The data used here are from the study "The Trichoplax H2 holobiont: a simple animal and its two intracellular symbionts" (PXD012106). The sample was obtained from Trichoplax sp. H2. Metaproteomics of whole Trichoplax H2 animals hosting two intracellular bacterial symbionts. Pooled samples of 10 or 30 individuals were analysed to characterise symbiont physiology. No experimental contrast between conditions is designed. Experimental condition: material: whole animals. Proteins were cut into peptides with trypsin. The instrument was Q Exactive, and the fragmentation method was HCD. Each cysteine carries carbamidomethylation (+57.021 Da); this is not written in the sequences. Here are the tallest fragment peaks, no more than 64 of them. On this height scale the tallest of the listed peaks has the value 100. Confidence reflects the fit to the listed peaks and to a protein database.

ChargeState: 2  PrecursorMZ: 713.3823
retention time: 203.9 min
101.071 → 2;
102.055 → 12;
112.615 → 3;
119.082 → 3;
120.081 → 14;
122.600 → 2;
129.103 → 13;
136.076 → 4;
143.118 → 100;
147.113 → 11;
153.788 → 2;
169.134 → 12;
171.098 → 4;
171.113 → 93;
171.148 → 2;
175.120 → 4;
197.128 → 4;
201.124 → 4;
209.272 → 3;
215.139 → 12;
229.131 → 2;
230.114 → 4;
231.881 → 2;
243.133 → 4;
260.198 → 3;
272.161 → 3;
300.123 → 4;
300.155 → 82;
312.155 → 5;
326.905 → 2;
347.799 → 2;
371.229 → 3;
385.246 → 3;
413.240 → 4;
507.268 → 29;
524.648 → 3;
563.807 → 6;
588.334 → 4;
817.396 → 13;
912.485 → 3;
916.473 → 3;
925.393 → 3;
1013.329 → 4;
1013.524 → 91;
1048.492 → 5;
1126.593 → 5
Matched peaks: 101.071 immonium Q, 102.055 immonium E, 129.103 y1-H2O, 143.118 a2, 147.113 y1, 169.134 int. PV-CO, 171.113 b2, 197.128 int. PV, 215.139 int. IE-CO, 243.133 int. IE, 260.198 y2, 272.161 a3, 300.155 b3, 312.155 int. PVD, 371.229 y3-NH3, 385.246 a4, 413.240 b4, 507.268 y9++, 563.807 y10++, 588.334 y5, 817.396 y7, 916.473 y8, 1013.524 y9
Possible sequences:
#1 GIELPVDNAEQLK (prob. 0.99)
Mods: none
Formula: C62H104N16O22
Monoisotopic mass: 1424.7511 Da
Precursor error: -0.7 ppm
Intensity explained: 85%
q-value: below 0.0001